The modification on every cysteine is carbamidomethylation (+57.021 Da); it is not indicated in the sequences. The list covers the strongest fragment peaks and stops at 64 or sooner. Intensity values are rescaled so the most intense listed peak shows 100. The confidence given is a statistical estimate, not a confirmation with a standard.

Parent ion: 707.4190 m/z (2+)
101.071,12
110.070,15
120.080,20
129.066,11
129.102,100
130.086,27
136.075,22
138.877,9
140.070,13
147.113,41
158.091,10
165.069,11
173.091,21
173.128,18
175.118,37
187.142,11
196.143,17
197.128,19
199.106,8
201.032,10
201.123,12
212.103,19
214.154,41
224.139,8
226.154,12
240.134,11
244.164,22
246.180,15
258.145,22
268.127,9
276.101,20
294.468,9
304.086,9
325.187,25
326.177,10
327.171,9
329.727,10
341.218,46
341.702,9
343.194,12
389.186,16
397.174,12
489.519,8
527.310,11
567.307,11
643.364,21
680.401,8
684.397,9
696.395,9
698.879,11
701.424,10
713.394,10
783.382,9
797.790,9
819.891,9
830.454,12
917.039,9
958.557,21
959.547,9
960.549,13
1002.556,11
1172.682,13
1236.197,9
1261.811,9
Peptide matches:
* QITLKESGPTLVK (0.99)
Modifications: none
Precursor error: -0.3 ppm
Explained intensity: 36%
Bond coverage: 7 of 12
Observed mass: 1412.823 Da
Matched peaks: 147.11 -> y1 | 246.18 -> y2 | 701.42 -> y7 | 830.45 -> y8 | 958.56 -> y9 | 1172.68 -> y11 | 343.19 -> b3 | 129.10 -> y1-H2O | 130.09 -> y1-NH3 | 684.40 -> y7-NH3 | 527.31 -> y10-H2O(2+) | 224.14 -> b2-H2O | 325.19 -> b3-H2O | 326.18 -> b3-NH3 | 696.40 -> b6-NH3 | 101.07 -> a1 | 214.15 -> a2

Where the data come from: Fragmentation was done with HCD. Origin: chemical peptide synthesis.